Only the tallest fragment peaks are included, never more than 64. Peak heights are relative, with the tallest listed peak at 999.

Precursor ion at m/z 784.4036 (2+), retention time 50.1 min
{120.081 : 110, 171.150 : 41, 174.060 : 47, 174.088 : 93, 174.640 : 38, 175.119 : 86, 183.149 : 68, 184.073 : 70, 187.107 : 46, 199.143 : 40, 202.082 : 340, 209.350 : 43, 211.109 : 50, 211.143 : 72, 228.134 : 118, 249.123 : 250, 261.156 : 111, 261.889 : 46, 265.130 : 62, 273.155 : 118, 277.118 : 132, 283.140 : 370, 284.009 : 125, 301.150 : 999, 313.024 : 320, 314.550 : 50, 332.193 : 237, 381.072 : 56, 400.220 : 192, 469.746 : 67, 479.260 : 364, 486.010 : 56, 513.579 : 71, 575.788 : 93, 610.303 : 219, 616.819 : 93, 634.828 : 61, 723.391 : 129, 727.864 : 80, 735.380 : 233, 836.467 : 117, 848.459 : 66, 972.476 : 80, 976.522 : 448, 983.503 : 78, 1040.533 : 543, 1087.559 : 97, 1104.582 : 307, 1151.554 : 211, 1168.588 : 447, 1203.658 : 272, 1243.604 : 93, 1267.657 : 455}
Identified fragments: 261.156 [y3]; 332.193 [y4]; 479.260 [y5]; 610.303 [y6]; 723.391 [y7]; 836.467 [y8]; 983.503 [y9]; 1040.533 [y10]; 1168.588 [y11]; 1267.657 [y12]; 202.082 [b2]; 301.150 [b3]; 400.220 [b4]; 187.107 [y2-NH3]; 1104.582 [y11-CH4SO]; 1151.554 [y11-NH3]; 1203.658 [y12-CH4SO]; 184.073 [b2-H2O]; 283.140 [b3-H2O]; 174.088 [a2]; 273.155 [a3]; 171.150 [internal VV-CO]; 199.143 [internal VV]; 228.134 [internal VQ]; 120.081 [immonium F]
Best hit: NSVVQGM(ox)ILMFAGGK
Match confidence: almost certain, 99%
Also possible: none close
Share of listed intensity explained: 67%
Protein's organism: Homo sapiens
Neutral mass: 1566.793 Da

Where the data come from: The material is from Homo sapiens. The peptides result from digestion with trypsin. Precursors were fragmented using HCD.